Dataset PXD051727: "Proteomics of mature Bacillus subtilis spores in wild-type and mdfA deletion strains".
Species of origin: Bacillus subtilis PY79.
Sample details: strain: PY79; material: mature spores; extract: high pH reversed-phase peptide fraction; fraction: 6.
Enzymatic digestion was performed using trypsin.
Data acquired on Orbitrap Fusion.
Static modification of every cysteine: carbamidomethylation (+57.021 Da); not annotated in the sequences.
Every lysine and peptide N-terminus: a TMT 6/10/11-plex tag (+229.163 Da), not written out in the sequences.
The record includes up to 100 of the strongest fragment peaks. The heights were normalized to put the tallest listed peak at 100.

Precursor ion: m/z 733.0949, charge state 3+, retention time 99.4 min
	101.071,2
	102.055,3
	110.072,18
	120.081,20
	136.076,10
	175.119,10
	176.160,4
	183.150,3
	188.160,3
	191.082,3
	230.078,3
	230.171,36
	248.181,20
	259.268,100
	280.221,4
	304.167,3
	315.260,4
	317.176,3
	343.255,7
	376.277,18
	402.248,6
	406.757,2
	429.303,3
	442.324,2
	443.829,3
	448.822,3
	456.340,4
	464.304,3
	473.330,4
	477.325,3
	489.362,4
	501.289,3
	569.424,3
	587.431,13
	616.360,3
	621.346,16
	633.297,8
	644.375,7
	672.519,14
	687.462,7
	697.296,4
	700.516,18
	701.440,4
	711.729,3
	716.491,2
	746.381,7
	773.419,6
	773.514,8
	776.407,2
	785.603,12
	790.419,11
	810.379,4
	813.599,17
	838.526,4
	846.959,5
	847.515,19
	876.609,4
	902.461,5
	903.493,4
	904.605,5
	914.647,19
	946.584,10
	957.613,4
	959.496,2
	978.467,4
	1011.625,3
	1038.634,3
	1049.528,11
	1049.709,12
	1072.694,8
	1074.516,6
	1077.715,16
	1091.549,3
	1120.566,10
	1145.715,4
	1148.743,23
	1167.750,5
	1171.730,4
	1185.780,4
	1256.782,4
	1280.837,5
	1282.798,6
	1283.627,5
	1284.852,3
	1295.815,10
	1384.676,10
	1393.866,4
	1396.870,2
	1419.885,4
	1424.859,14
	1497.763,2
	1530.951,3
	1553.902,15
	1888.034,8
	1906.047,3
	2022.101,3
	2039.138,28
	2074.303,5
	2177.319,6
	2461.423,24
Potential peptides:
1. KLITYAFEELELNR [0.99]
Elemental formula: C96[13C]8H167N21[15N]2O28
Matched intensity: 39%
Cleavages seen: 11 of 13
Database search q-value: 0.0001
Protein match: Putative ribosomal N-acetyltransferase YdaF (ydaF, P96579)
Residues: 116-129
Precursor neutral mass: 2196.263 Da
Stretches of unproven order: L10-E11, L12-N13
Labelled peaks: 175.119 y1; 402.248 y3; 644.375 y5; 773.419 y6; 902.461 y7; 1049.528 y8; 1120.566 y9; 1283.627 y10; 1384.676 y11; 1497.763 y12; 587.431 b1; 700.516 b2; 813.599 b3; 914.647 b4; 1077.715 b5; 1148.743 b6; 1295.815 b7; 1424.859 b8; 1553.902 b9; 448.822 b4-18^2; 672.519 a2; 785.603 a3; 1049.709 a5; 1396.870 a8; 102.055 imm. E; 120.081 imm. F; 136.076 imm. Y; 230.171 whole tag
Likely interfering peptide: IYDLIVLNNVLGGSM[+15.9949]SSR, 3+, precursor 732.74. Ions: 621.346 b3; 697.296 y7; 810.379 y8; 847.515 b5; 946.584 b6